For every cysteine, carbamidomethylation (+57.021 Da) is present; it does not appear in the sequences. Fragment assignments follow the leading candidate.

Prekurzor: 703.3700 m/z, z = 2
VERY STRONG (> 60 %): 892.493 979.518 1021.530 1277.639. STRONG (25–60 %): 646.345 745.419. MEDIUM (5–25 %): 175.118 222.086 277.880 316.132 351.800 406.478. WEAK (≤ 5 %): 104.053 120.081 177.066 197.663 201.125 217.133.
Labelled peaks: y1 at 175.12 | y6 at 646.35 | y7 at 745.42 | y8 at 892.49 | y9 at 1021.53 | imm(F) at 120.08
ID: AAIEEFVSALEAR
P(correct): 0.90
Molecular formula: C62H100N16O21
Error: +0.4 ppm
Observed mass: 1404.725 Da

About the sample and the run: Derived from Chlamydomonas reinhardtii. Sample details: material: cells, membrane-enriched pellet; treatment: control (UV-B blocked); time: 16 h; medium: High Salt Medium. Proteolysis was carried out with trypsin. For these measurements the instrument was Q Exactive HF.